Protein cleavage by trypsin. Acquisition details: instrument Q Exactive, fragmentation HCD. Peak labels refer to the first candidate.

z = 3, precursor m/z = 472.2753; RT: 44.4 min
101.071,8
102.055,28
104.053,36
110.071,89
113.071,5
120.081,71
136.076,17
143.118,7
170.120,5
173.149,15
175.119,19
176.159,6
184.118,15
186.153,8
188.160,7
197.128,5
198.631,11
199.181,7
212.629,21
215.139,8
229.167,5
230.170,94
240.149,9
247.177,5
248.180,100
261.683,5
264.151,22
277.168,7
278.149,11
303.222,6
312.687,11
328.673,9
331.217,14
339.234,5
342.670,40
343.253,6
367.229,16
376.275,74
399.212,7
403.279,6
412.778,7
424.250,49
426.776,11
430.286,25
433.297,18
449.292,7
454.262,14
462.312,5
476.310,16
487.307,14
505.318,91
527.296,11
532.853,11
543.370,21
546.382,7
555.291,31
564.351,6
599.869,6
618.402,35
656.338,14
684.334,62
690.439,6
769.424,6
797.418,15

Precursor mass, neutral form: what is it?
1413.804 Da = 3 × (m/z − 1.00728).

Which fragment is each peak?
376.275 (y1); 505.318 (y2); 618.402 (y3); 367.229 (b1); 184.118 (b1++); 424.250 (b2); 212.629 (b2++); 555.291 (b3); 278.149 (b3++); 684.334 (b4); 342.670 (b4++); 797.418 (b5); 399.212 (b5++); 487.307 (y2-H2O); 339.234 (a1); 527.296 (a3); 656.338 (a4); 769.424 (a5); 102.055 (immonium E); 104.053 (immonium M); 110.071 (immonium H); 230.170 (intact tag)

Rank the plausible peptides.
1) (+229.16)-HGMELLEK(+229.16) | 0.99

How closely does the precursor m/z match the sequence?
The error is -1.1 ppm, given a calculated m/z of 472.2758.